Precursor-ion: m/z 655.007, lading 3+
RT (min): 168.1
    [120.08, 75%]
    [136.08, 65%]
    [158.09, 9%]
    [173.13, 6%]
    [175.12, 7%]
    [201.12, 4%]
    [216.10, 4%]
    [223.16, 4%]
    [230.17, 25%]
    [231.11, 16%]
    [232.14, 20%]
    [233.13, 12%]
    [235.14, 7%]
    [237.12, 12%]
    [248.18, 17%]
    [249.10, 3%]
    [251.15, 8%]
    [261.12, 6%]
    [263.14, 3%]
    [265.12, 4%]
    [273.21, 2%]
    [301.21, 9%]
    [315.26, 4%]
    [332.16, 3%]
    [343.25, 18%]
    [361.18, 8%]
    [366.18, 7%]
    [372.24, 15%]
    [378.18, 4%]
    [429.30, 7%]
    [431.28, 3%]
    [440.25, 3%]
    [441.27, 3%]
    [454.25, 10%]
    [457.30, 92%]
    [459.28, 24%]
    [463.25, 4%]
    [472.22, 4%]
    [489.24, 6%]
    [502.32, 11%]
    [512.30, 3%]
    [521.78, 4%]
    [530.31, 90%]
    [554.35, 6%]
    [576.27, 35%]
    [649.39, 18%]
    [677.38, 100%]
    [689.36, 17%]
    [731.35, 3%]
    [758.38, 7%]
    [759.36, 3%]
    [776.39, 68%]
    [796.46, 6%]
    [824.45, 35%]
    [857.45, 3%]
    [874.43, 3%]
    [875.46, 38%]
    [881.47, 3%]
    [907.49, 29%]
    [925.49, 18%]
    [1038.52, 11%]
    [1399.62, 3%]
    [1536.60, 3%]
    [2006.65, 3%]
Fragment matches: y1 +R at 175.12, y2 +G at 232.14, y3 +E at 361.18, y4 +Q at 489.24, y5 +S at 576.27, y6 +L at 689.36, y7 +S at 776.39, y8 +V at 875.46, y9 +Y at 1038.52, b1 +[+229.1629]-A at 301.21, b2 +A at 372.24, b3 +S at 459.28, b4 +A at 530.31, b5 +F at 677.38, b6 +F at 824.45, b7 +T at 925.49, y1-NH3 at 158.09, y4-NH3 at 472.22, y7-H2O at 758.38, y7-NH3 at 759.36, y8-H2O at 857.45, b3-H2O at 441.27, b4-H2O at 512.30, b7-H2O at 907.49, a1 at 273.21, a3 at 431.28, a4 at 502.32, a5 at 649.39, a6 at 796.46, internal SL-CO at 173.13, internal SL at 201.12, internal SQ at 216.10, internal YV-CO at 235.14, internal TY-CO at 237.12, internal YV at 263.14, internal TY at 265.12, internal AFF at 366.18, internal YVSL at 463.25, imm. F at 120.08, imm. Y at 136.08, intact tag at 230.17
Shortlist: {"[+229.1629]-AASAFFTYVSLSQEGR": "high, 99%"}
Modifications: a TMT 6/10/11-plex tag on the N-terminus
Molecular formula: C86[13C]4H136N21[15N]O27
Cleavages seen: 15 of 15
Protein: Cytosolic acyl coenzyme A thioester hydrolase (ACOT7, O00154)
Protein positions: 325-340
Observed mass: 1961.999 Da
Stretches of unproven order: none

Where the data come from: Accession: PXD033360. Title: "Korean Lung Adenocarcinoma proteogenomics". The sample material stems from Homo sapiens. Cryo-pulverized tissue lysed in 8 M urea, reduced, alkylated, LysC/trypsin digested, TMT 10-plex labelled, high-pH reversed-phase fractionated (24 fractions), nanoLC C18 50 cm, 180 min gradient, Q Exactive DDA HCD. Conditions of this sample: material: lung tissue; clinical group: never-smoker lung adenocarcinoma without EGFR or ALK alteration; extract: tryptic peptides, high-pH reversed-phase fraction, global proteome; fraction: 21. Proteins were proteolysed with trypsin. Fragment spectra were generated by HCD and measured on Q Exactive.